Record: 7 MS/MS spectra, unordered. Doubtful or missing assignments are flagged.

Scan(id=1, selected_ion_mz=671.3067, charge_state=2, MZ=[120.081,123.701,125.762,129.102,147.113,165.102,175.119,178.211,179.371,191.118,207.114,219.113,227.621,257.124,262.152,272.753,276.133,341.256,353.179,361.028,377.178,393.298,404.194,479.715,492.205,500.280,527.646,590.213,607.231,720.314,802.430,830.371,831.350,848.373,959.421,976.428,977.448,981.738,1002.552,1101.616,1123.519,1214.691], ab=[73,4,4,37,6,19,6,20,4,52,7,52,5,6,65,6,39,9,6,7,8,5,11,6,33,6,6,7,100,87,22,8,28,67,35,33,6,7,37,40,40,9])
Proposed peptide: AFFQQLN(deam)DDSR
Confidence: firm
Also possible: n/a
Fragment ions: 607.231 is y5; 720.314 is y6; 120.081 is imm. F; 848.373 is y7; 262.152 is y2; 219.113 is b2; 191.118 is a2; 276.133 is internal-FQ; 976.428 is y8; 492.205 is y4; 831.350 is y7-NH3; 404.194 is internal-FQQ; 377.178 is y3; 830.371 is y7-H2O; 257.124 is internal-QQ; 175.119 is y1; 479.715 is y8-H2O(2+)

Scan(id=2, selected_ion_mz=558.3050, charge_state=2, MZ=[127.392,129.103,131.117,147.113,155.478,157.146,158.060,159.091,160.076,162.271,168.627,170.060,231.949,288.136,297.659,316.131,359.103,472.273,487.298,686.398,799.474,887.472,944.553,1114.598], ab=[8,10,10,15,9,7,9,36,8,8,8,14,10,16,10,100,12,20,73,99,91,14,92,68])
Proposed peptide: WEIQAPSRK isolated at M+1
Confidence: firm
Also possible: n/a
Fragment ions: 316.131 is b2; 686.398 is y6; 799.474 is y7; 487.298 is y4; 1114.598 is prec; 159.091 is imm. W; 288.136 is a2; 147.113 is y1; 129.103 is y1-H2O

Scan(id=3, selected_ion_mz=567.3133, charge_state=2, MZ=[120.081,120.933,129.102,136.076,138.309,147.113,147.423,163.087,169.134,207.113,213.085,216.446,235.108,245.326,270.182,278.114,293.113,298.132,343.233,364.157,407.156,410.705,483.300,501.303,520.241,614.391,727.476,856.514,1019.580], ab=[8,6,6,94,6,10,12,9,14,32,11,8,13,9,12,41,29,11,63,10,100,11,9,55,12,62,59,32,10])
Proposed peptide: (carb)-AYEILGTPVK
Confidence: good
Also possible: n/a
Fragment ions: 407.156 is b3; 136.076 is imm. Y; 343.233 is y3; 614.391 is y6; 727.476 is y7; 501.303 is y5; 278.114 is b2; 856.514 is y8; 293.113 is internal-YE; 520.241 is b4; 1019.580 is y9; 147.113 is y1; 129.102 is y1-H2O

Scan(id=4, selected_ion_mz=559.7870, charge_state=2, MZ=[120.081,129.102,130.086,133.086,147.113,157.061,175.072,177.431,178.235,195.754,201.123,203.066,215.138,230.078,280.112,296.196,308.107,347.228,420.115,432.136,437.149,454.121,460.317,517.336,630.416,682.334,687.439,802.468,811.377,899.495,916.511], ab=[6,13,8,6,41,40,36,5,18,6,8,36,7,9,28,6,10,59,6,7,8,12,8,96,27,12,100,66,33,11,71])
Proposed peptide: SDNN(deam)GLGISIK
Confidence: firm
Also possible: n/a
Fragment ions: 687.439 is y7; 517.336 is y5; 916.511 is y9; 802.468 is y8; 347.228 is y3; 147.113 is y1; 175.072 is a2; 203.066 is b2; 630.416 is y6; 129.102 is y1-H2O; 230.078 is internal-DN; 130.086 is y1-NH3; 460.317 is y4; 201.123 is internal-IS; 432.136 is b4

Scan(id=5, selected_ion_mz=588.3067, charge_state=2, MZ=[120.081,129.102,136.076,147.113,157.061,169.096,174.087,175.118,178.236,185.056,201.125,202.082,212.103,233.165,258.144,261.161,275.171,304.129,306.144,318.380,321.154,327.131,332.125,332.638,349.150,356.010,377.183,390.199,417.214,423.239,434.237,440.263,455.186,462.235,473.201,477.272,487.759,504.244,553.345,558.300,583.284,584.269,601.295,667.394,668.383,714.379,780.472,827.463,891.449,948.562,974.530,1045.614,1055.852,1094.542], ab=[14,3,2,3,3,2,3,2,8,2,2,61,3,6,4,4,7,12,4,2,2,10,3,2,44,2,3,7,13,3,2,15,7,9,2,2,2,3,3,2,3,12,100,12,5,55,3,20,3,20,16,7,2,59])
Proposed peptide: SNFLLPNN(deam)QK
Confidence: good
Also possible: n/a
Fragment ions: 601.295 is y5; 202.082 is b2; 714.379 is y6; 349.150 is b3; 827.463 is y7; 974.530 is y8; 120.081 is imm. F; 584.269 is y5-NH3; 327.131 is internal-PNN(deam); 462.235 is b4; 390.199 is y3; 455.186 is internal-PNN(deam)Q; 275.171 is y2; 233.165 is internal-FL-CO; 261.161 is internal-FL; 258.144 is y2-NH3; 504.244 is y4; 332.125 is b3-NH3; 147.113 is y1; 174.087 is a2; 129.102 is y1-H2O; 212.103 is internal-PN; 185.056 is b2-NH3; 434.237 is a4; 321.154 is a3

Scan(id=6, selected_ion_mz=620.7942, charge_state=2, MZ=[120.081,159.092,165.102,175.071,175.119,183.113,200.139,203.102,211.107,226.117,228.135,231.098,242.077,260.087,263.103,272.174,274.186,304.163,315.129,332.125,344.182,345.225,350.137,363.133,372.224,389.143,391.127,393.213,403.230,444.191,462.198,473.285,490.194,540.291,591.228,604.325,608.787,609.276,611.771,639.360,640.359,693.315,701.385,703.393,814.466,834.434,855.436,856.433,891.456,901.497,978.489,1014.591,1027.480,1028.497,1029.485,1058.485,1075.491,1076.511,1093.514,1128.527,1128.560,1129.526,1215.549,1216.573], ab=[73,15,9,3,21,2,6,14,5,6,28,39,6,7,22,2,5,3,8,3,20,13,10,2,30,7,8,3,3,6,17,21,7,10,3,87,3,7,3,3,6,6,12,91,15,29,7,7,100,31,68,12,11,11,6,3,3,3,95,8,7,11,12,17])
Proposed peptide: FN(deam)SGMVMQAVR
Confidence: firm
Also possible: n/a
Fragment ions: 891.456 is y8; 1093.514 is y10; 703.393 is y6; 604.325 is y5; 120.081 is imm. F; 978.489 is y9; 834.434 is y7; 263.103 is b2; 175.119 is y1; 473.285 is y4; 345.225 is y3; 350.137 is b3; 391.127 is internal-N(deam)SGM; 260.087 is internal-N(deam)SG; 389.143 is b4-H2O; 242.077 is internal-N(deam)SG-H2O; 274.186 is y2; 332.125 is b3-H2O

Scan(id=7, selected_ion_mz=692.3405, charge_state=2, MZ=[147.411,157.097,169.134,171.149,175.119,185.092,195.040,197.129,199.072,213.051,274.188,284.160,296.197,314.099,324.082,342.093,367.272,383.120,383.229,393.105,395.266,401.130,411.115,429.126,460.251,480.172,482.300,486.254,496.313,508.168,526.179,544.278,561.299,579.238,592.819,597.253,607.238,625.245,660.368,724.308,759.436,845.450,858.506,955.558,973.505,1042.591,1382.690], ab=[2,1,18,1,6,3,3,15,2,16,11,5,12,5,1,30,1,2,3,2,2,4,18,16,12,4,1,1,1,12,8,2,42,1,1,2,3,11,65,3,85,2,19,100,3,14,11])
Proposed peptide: DN(-nh3)ESPVVVTGEVR
Confidence: fair
Also possible: n/a
Fragment ions: 955.558 is y9; 759.436 is y7; 660.368 is y6; 561.299 is y5; 342.093 is b3; 858.506 is y8; 169.134 is internal-PV-CO; 411.115 is b4-H2O; 429.126 is b4; 213.051 is b2; 197.129 is internal-PV; 1042.591 is y10; 460.251 is y4; 296.197 is internal-PVV; 508.168 is b5-H2O; 625.245 is b6; 274.188 is y2; 526.179 is b5; 175.119 is y1; 284.160 is internal-SPV; 314.099 is a3; 401.130 is a4; 607.238 is b6-H2O; 724.308 is b7; 383.229 is internal-SPVV; 195.040 is b2-H2O; 185.092 is internal-SP; 597.253 is a6; 395.266 is internal-PVVV; 544.278 is y5-NH3; 157.097 is internal-SP-CO; 496.313 is internal-PVVVT; 324.082 is b3-H2O

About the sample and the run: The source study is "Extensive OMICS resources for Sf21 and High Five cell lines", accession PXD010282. Organisms in this study: Spodoptera frugiperda and Trichoplusia ni. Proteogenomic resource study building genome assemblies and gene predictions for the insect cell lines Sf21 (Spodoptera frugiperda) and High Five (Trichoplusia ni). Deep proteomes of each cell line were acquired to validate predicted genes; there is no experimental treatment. The protein sample was treated with trypsin for digestion. These are deconvoluted peaks, so an ion of higher charge, the precursor included, can appear at its 1+ m/z.